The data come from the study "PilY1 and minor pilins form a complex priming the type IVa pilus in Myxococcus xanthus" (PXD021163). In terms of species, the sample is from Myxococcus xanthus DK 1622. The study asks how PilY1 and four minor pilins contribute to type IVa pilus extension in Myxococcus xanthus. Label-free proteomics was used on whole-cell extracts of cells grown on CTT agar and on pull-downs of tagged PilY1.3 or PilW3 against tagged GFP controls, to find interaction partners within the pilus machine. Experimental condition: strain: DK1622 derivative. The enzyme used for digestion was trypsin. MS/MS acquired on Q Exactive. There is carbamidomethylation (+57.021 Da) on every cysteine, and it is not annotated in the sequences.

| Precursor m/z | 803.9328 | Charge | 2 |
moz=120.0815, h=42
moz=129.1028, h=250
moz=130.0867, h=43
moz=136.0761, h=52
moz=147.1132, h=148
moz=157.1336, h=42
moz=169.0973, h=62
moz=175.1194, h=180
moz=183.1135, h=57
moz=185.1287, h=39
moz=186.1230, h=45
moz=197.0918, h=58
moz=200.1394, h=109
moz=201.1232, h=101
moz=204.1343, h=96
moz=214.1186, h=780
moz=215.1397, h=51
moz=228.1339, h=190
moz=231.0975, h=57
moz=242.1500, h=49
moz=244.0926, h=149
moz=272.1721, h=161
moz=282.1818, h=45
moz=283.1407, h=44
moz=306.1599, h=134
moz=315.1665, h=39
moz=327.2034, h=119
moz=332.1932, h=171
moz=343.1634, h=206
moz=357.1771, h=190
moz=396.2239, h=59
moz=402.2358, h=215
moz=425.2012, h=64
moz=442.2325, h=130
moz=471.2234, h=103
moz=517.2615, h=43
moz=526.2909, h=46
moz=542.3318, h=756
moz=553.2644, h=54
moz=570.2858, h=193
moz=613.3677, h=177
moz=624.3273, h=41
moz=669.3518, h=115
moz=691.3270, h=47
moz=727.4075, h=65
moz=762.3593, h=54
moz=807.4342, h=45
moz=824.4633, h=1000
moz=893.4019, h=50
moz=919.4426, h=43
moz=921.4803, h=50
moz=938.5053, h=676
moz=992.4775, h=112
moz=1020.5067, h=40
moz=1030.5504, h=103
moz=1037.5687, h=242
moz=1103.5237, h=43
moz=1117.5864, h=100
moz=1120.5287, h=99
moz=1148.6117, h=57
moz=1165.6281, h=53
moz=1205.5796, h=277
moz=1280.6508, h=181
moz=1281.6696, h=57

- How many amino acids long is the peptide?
  Number of residues: 15.

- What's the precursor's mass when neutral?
  Mass (neutral) 1605.851 Da, computed as (m/z − 1.00728) × 2.

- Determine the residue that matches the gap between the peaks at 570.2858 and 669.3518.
  The residue mass of valine (V) is 99.0684, which matches the gap of 99.0660.

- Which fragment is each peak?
  147.1132 -> y1 +K, 332.1932 -> y3 +GQ, 542.3318 -> y5 +PL, 613.3677 -> y6 +A, 727.4075 -> y7 +N, 824.4633 -> y8 +P, 938.5053 -> y9 +N, 1037.5687 -> y10 +V, 1165.6281 -> y11 +Q, 1280.6508 -> y12 +D, 214.1186 -> b2 +VN, 327.2034 -> b3 +L, 442.2325 -> b4 +D, 570.2858 -> b5 +Q, 669.3518 -> b6 +V, 129.1028 -> y1-H2O, 130.0867 -> y1-NH3, 315.1665 -> y3-NH3, 807.4342 -> y8-NH3, 921.4803 -> y9-NH3, 1148.6117 -> y11-NH3, 197.0918 -> b2-NH3, 425.2012 -> b4-NH3, 553.2644 -> b5-NH3, 186.1230 -> a2, 169.0973 -> internal-AP, 200.1394 -> internal-NL-CO, 228.1339 -> internal-NL, 244.0926 -> internal-DQ, 282.1818 -> internal-APL, 283.1407 -> internal-PNA, 343.1634 -> internal-NLD, 357.1771 -> internal-LDQ, 396.2239 -> internal-NAPL, 471.2234 -> internal-NLDQ

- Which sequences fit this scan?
  1. VNLDQVNPNAPLGQK | 98%

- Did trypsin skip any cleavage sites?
  Zero.

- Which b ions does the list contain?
  b2, b3, b4, b5 and b6.

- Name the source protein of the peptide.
  Pilus biogenesis operon protein (MXAN_0362, Q1DFD7), residues 1187 to 1201.